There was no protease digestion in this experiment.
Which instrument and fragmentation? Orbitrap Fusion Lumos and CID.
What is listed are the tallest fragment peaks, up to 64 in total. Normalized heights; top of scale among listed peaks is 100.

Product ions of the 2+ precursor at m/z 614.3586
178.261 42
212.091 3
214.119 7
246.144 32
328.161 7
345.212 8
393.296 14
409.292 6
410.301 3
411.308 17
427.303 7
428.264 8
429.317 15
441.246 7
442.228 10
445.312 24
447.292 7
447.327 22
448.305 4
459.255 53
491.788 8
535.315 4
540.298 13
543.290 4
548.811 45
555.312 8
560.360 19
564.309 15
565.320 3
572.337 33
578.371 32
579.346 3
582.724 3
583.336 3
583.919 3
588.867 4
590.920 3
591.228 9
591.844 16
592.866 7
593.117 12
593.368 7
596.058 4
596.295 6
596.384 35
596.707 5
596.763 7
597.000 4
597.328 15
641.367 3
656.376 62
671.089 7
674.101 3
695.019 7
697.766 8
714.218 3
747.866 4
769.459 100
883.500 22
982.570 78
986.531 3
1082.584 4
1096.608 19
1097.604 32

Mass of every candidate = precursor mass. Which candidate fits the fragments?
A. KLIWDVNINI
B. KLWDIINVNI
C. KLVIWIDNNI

KLWDIINVNI, choice B.

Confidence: 0.99
Ions assigned:
ion	m/z
y2	246.14
y3	345.21
y4	459.26
y5	572.34
y8	986.53
b3	428.26
b4	543.29
b5	656.38
b6	769.46
b7	883.50
b8	982.57
b8++	491.79
b9	1096.61
b9++	548.81
y4-H2O	441.25
y4-NH3	442.23
y5-NH3	555.31
y9-NH3	1082.58
b9-NH3++	540.30
internal-NV	214.12
internal-NVN	328.16